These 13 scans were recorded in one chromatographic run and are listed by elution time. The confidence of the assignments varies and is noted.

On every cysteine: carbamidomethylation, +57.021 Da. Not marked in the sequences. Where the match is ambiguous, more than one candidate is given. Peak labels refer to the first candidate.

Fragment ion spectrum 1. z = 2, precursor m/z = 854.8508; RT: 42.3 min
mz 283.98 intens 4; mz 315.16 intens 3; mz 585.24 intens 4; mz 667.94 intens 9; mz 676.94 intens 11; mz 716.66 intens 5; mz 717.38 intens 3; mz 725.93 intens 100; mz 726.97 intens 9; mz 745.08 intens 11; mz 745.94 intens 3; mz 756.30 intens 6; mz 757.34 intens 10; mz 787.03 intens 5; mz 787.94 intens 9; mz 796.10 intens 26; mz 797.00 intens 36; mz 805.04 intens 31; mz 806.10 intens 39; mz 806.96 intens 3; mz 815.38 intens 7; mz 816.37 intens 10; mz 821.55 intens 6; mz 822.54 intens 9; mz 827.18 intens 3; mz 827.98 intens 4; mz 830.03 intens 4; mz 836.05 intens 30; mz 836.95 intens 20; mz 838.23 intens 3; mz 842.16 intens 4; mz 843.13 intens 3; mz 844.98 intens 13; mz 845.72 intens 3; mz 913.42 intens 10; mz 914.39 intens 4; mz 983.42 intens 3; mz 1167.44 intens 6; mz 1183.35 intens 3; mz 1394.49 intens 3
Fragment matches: 315.16 is y3 +APK, 816.37 is y8, 913.42 is y9 +P, 1167.44 is y11 +SS[Phospho], 725.93 is y14++ +PGE, 796.10 is b7, 1394.49 is b13, 676.94 is y14-H3PO4++, 806.10 is p-H3PO4++, 845.72 is p-H2O++, 914.39 is y9 isotope
Best hit: EEPGESS[Phospho]PGDETVAPK
Posterior probability: 55%
Close rivals: EEPGES[Phospho]SPGDETVAPK, 35%

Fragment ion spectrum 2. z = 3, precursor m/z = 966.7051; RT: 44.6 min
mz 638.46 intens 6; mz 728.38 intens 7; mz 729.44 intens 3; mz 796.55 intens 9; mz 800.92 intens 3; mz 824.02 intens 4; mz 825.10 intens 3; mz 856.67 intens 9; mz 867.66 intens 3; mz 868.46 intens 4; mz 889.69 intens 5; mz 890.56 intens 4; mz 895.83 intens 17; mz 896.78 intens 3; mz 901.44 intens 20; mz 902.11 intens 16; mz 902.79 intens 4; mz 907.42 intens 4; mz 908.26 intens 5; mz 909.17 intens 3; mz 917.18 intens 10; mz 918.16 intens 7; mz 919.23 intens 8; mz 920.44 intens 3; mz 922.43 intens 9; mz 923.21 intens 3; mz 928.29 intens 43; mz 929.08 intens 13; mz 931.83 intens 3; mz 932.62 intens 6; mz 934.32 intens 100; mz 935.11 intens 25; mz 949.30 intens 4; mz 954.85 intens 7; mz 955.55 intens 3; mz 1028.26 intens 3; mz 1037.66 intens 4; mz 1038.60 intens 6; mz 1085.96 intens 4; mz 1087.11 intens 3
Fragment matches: 728.38 is y6, 796.55 is y14++, 928.29 is y24+++, 856.67 is y22+++ or b23-H3PO4+++, 934.32 is p-H3PO4+++, 729.44 is y6 isotope
Best hit: DTDS[Phospho]TGS[Phospho]PDRDGMQPSPHEPPYHSK
Posterior probability: 20%
Close rivals: DT[Phospho]DSTGS[Phospho]PDRDGMQPSPHEPPYHSK, 10%; DTDST[Phospho]GS[Phospho]PDRDGMQPSPHEPPYHSK, 10%

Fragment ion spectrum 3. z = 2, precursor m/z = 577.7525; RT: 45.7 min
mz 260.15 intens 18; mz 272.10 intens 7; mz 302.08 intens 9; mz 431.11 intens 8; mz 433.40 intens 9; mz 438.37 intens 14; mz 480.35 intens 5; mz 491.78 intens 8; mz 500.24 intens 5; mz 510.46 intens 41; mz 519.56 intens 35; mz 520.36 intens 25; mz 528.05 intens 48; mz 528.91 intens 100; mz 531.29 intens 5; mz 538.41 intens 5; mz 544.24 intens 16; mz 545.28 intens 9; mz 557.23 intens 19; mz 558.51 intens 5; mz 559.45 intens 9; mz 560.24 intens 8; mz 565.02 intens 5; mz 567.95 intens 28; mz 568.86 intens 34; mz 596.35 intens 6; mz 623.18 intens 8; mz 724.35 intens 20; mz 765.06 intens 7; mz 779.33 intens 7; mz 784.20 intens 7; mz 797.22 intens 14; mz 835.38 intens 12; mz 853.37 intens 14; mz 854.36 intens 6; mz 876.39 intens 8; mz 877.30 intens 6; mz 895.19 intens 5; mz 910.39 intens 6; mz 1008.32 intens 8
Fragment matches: 260.15 is y2 +LK, 557.23 is y5 +PTV, 724.35 is y6 +S[Phospho], 853.37 is y7 +E, 491.78 is y8++ +E, 302.08 is b3 +DGE, 431.11 is b4 +E, 895.19 is b8, 1008.32 is b9 +L, 835.38 is y7-H2O, 500.24 is b5-H3PO4, 797.22 is b8-H3PO4, 910.39 is b9-H3PO4, 528.91 is p-H3PO4++, 568.86 is p-H2O++, 854.36 is y7 isotope
Best hit: DGEES[Phospho]PTVLK
Posterior probability: 99%

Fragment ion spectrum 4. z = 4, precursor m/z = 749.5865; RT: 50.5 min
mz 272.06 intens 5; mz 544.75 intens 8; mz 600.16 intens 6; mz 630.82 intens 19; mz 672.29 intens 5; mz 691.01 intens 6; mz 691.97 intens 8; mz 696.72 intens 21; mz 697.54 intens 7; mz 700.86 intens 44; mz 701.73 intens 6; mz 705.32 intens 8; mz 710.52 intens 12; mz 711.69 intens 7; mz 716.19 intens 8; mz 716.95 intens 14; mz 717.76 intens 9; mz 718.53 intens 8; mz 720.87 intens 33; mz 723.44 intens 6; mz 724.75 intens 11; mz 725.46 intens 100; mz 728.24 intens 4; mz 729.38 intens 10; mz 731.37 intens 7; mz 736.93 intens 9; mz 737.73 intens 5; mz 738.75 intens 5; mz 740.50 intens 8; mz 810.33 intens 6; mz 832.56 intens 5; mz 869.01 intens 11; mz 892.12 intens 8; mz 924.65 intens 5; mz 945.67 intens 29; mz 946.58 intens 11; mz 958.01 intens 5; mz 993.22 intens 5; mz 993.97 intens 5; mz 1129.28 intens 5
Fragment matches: 832.56 is y14++, 945.67 is y16++ +PE, 630.82 is y16+++, 696.72 is y18+++ +PT, 869.01 is y22+++, 924.65 is y23+++ +S[Phospho], 700.86 is b18+++, 810.33 is b7-H3PO4, 725.46 is p-H3PO4++++
Best hit: SHS[Phospho]PTHT[Phospho]PTPETKPPTEDELHQQIK
Posterior probability: 20%
Close rivals: S[Phospho]HS[Phospho]PTHTPTPETKPPTEDELHQQIK, 20%; SHS[Phospho]PTHTPT[Phospho]PETKPPTEDELHQQIK, 15%; S[Phospho]HSPTHT[Phospho]PTPETKPPTEDELHQQIK, 10%

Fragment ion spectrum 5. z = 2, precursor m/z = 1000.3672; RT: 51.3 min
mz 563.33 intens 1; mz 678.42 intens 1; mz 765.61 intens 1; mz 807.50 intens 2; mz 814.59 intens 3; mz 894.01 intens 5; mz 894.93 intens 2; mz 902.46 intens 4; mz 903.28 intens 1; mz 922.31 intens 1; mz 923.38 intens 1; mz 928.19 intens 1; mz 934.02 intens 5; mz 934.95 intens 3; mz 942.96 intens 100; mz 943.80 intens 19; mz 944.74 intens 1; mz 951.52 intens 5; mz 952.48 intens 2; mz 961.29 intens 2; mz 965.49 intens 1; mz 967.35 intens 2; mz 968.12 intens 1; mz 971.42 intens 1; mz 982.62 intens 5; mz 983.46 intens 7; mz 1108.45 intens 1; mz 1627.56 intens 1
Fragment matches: 563.33 is y4, 678.42 is y5 +D, 807.50 is y6 +E, 814.59 is y13++
Best hit: QEDS[Phospho]QGS[Phospho]GEDEDFIRK
Posterior probability: 90%

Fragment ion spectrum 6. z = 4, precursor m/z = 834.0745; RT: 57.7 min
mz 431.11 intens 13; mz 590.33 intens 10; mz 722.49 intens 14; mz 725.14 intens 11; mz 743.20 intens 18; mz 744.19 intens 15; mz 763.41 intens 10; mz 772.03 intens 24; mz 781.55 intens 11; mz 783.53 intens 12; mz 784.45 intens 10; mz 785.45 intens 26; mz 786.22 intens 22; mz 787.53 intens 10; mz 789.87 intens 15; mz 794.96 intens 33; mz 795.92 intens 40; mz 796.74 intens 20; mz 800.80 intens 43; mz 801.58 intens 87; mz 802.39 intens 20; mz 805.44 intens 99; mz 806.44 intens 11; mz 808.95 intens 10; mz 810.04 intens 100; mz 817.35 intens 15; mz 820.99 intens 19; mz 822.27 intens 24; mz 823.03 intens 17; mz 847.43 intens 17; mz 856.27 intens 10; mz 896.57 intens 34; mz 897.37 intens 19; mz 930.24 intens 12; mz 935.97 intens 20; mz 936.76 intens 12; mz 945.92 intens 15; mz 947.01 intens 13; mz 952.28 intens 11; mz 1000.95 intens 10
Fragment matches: 590.33 is y5, 896.57 is y15++, 945.92 is y16++ +V, 431.11 is b4, 743.20 is b7 +PSQ, 856.27 is b8 +L, 772.03 is b14++, 817.35 is y7-NH3, 783.53 is y14-H3PO4++, 847.43 is y15-H3PO4++, 810.04 is p-H3PO4++++
Best hit: AEETPSQLDQDTQVQDMDEGS[Phospho]DDEEEGQK
Posterior probability: 85%

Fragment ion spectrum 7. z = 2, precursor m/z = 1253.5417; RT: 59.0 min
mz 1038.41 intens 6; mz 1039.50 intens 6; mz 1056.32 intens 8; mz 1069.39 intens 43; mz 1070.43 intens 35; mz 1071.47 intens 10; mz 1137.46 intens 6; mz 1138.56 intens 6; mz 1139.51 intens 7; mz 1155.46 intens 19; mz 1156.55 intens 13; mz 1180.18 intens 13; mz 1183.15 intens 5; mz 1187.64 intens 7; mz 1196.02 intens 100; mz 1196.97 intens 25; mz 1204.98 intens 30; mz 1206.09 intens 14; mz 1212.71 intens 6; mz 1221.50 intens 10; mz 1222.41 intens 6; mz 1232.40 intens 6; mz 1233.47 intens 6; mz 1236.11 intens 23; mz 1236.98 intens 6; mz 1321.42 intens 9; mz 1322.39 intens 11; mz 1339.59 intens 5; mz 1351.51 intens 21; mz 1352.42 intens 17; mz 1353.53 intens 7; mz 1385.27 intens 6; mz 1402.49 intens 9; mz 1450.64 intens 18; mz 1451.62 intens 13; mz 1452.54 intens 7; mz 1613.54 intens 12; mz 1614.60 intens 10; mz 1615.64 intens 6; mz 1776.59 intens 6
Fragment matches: 1069.39 is y10, 1351.51 is y12 +TT[Phospho], 1450.64 is y13 +V, 1613.54 is y14 +Y, 1776.59 is y15 +Y, 1056.32 is b8, 1155.46 is b9 +V, 1232.40 is y11-H2O, 1038.41 is b8-H2O, 1137.46 is b9-H2O, 1339.59 is b11-H3PO4, 1204.98 is p-H3PO4++, 1070.43 is y10 isotope, 1156.55 is b9 isotope, 1352.42 is y12 isotope, 1451.62 is y13 isotope, 1614.60 is y14 isotope
Best hit: TQDQQEYYVTT[Phospho]PGAEVEDPQK
Posterior probability: 80%
Close rivals: TQDQQEYYVT[Phospho]TPGAEVEDPQK, 10%

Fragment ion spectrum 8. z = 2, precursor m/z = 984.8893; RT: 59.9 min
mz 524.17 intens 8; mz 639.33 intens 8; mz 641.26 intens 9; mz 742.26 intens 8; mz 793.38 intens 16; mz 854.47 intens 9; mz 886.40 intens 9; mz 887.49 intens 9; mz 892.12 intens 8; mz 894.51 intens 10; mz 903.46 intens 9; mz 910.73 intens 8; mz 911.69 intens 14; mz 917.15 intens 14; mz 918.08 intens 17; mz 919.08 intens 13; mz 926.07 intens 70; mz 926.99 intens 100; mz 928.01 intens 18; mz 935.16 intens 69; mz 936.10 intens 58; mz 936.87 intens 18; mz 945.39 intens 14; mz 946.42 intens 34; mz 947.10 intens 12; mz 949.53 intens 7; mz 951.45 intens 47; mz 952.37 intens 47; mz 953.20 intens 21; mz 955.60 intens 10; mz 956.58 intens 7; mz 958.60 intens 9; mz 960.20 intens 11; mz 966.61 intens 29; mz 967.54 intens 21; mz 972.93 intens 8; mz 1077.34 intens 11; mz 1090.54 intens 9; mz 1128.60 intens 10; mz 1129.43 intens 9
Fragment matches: 524.17 is y4, 639.33 is y5 +D, 952.37 is y8 +PTD, 953.20 is y8 isotope
Best hit: LLQTCFSS[Phospho]PTDDSM[Oxidation]DR
Posterior probability: 50%
Close rivals: LLQTCFS[Phospho]SPTDDSM[Oxidation]DR, 35%; LLQT[Phospho]CFSSPTDDSM[Oxidation]DR, 5%

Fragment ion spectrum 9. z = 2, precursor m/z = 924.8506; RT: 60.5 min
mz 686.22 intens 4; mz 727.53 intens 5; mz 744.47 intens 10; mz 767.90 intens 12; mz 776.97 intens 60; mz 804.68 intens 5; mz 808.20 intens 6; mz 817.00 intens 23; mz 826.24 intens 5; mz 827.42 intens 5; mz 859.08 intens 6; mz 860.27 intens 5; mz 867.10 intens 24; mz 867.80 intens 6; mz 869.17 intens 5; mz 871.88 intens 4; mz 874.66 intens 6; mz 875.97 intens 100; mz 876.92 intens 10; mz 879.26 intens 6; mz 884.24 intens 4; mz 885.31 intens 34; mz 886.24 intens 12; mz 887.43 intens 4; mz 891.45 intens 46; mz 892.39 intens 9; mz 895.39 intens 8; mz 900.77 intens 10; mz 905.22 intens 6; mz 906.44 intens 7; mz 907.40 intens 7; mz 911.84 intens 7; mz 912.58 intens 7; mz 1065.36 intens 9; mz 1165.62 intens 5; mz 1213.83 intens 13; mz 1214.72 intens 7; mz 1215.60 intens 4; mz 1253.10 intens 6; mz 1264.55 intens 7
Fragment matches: 808.20 is y7, 1065.36 is y9 +QE, 776.97 is y13++, 767.90 is y13-H2O++, 686.22 is b6-H3PO4, 884.24 is a7, 875.97 is p-H3PO4++
Best hit: S[Phospho]EPQDFQEDSWGDTK
Posterior probability: 85%

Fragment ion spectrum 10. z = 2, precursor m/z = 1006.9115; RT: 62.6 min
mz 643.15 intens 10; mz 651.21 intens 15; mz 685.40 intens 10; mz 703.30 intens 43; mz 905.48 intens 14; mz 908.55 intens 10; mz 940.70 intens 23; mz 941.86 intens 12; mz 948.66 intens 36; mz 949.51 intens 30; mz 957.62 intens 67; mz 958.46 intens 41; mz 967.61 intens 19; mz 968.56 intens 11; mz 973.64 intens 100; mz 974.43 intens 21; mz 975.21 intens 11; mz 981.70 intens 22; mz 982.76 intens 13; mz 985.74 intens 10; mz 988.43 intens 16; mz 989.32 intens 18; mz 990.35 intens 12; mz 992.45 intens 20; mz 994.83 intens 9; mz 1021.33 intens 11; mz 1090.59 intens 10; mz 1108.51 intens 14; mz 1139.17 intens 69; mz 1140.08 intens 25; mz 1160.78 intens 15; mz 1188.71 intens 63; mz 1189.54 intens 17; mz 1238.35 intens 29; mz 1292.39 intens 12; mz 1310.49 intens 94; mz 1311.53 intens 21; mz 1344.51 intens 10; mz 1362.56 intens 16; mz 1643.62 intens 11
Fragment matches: 651.21 is y6, 1021.33 is y10, 1108.51 is y11 +S, 1310.49 is y13 +SD, 703.30 is b6, 905.48 is b8 +SD, 992.45 is b9 +S, 1362.56 is b13, 1643.62 is b16 +PAL, 685.40 is b6-H2O, 1344.51 is b13-H2O, 957.62 is p-H3PO4++
Best hit: SNECLVSDSPEGSPALS[Phospho]PS
Posterior probability: 90%

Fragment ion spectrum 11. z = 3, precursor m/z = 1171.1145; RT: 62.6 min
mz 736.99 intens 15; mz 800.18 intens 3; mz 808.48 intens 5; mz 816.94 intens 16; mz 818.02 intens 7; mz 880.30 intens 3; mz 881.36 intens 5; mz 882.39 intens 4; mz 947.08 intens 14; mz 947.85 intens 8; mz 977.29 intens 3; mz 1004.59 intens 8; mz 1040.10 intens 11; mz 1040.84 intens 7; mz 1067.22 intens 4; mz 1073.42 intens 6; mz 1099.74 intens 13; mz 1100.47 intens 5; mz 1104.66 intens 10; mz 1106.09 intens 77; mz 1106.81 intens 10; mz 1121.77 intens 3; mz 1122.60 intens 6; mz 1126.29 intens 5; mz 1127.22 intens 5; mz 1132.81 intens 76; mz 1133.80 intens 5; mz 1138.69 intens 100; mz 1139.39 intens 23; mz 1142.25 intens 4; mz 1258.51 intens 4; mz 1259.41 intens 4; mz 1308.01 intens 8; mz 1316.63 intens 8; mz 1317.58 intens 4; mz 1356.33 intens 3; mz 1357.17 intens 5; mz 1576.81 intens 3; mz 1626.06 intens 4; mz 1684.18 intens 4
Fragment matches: 880.30 is y8, 977.29 is y9 +P, 816.94 is y14++, 881.36 is y15++ +E, 947.08 is y16++ +M, 1004.59 is y17++ +D, 1040.10 is y18++ +A, 1104.66 is y19++ +E, 1106.09 is y28+++, 800.18 is b7, 1316.63 is b22++, 1099.74 is y28-H2O+++, 1576.81 is b28-H3PO4++, 736.99 is y13++ or y19+++, 1138.69 is p-H3PO4+++
Best hit: VPTEEEDGS[Phospho]S[Phospho]LEADMECPNQRPTESSDVDK
Posterior probability: 65%
Close rivals: VPT[Phospho]EEEDGSS[Phospho]LEADMECPNQRPTESSDVDK, 20%; VPT[Phospho]EEEDGS[Phospho]SLEADMECPNQRPTESSDVDK, 5%

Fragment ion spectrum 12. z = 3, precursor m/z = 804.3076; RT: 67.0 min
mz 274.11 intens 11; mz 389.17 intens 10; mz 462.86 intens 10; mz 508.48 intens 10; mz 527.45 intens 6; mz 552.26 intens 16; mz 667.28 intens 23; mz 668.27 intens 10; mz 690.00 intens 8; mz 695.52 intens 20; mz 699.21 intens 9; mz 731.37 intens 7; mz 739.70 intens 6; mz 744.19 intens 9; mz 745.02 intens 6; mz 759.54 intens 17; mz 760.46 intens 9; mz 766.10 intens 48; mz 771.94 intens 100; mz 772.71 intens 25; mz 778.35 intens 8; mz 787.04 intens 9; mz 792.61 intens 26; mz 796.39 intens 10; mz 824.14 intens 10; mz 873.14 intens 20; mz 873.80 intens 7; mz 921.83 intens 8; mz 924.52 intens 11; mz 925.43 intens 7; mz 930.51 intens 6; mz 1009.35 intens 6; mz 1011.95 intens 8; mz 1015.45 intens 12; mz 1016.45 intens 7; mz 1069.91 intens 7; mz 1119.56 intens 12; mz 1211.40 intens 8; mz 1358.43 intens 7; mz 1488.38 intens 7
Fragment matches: 274.11 is y2 +VR, 389.17 is y3 +D, 667.28 is y5 +DY, 796.39 is y6 +E, 924.52 is y7 +Q, 462.86 is y7++, 527.45 is y8++ +E, 1009.35 is b8, 1211.40 is b10 +SD, 1358.43 is b11 +F, 744.19 is b12++ +E, 873.14 is b14++ +QE, 930.51 is b15++ +D, 1011.95 is b16++ +Y, 778.35 is y6-H2O, 695.52 is b12-H3PO4++, 824.14 is b14-H3PO4++, 1069.91 is b18-H3PO4++, 552.26 is y4 or b5-H3PO4, 759.54 is y12++ or b13-H3PO4++, 771.94 is p-H3PO4+++, 668.27 is y5 isotope, 925.43 is y7 isotope
Best hit: T[Phospho]PEELEDDSDFEQEDYDVR
Posterior probability: 95%
Close rivals: TPEELEDDS[Phospho]DFEQEDYDVR, 5%

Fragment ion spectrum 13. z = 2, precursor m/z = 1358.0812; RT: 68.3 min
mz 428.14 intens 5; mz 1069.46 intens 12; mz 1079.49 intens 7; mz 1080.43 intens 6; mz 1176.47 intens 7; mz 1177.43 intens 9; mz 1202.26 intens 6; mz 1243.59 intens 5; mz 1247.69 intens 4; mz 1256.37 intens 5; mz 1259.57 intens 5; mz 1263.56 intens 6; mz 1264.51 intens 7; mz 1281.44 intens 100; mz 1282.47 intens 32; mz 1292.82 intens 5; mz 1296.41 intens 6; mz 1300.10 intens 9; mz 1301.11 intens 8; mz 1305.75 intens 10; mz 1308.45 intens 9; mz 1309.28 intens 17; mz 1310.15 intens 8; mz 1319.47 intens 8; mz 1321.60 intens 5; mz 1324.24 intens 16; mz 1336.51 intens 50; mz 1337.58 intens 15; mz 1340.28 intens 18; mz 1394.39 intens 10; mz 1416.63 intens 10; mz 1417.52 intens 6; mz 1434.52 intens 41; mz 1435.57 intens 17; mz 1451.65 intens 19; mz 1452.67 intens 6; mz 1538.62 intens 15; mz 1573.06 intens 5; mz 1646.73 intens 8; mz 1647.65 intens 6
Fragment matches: 428.14 is y5, 1069.46 is y10, 1281.44 is y12 +PD, 1451.65 is y14 +GL, 1538.62 is y15 +S, 1177.43 is b11, 1321.60 is b13 +SG, 1434.52 is b14 +L, 1646.73 is b16 +PD, 1263.56 is y12-H2O, 1079.49 is b11-H3PO4, 1336.51 is b14-H3PO4, 1416.63 is b14-H2O, 1309.28 is p-H3PO4++, 1080.43 is b11-H3PO4 isotope, 1282.47 is y12 isotope, 1337.58 is b14-H3PO4 isotope, 1435.57 is b14 isotope, 1452.67 is y14 isotope, 1647.65 is b16 isotope
Best hit: VDLAGS[Phospho]PEQEASGLPDPQQQCPPGAS
Posterior probability: 60%

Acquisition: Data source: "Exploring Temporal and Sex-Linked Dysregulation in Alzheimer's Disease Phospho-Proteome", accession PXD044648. Taxonomy: Mus musculus. Conditions of this sample: material: hippocampus; time: 9 months of age; extract: TiO2-enriched phosphopeptides. Digest: trypsin. MS2 spectra: CID, acquired on LTQ Orbitrap Elite. Fragment m/z values are accurate only to about 0.5.